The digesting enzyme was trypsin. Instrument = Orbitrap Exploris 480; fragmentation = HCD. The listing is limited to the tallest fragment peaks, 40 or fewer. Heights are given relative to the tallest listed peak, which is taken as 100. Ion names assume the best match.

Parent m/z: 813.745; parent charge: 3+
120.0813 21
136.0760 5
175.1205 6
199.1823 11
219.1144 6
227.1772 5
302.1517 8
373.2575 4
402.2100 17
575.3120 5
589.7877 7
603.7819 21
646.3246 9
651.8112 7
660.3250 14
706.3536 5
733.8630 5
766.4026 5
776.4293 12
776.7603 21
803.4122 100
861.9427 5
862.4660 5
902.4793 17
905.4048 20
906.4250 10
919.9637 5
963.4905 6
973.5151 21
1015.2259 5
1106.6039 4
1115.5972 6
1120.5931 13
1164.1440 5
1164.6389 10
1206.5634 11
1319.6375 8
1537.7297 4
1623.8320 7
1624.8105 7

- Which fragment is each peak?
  {"y1+ +R": 175.1205, "y3+ +VV": 373.2575, "y5+ +SD": 575.3120, "y6+ +M": 706.3536, "y7+ +P": 803.4122, "y7++": 402.2100, "y8+ +V": 902.4793, "y9+ +A": 973.5151, "y10+ +F": 1120.5931, "b7+": 905.4048, "b10+ +PFG": 1206.5634, "b10++": 603.7819, "b11+ +L": 1319.6375, "b11++": 660.3250, "b12++ +F": 733.8630, "b13+ +A": 1537.7297, "b11-NH3++": 651.8112, "internal-FA": 219.1144, "internal-PFG": 302.1517, "immonium F": 120.0813, "immonium Y": 136.0760}

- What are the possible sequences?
  QDLRDNYPFGLFAVPMSDVVR - 99%

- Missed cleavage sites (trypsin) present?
  1; cleavage was missed after R4.

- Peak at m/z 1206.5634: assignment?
  m/z 1206.5634 corresponds to b10+, i.e. the first 10 residues (QDLRDNYPFG), charge 1+.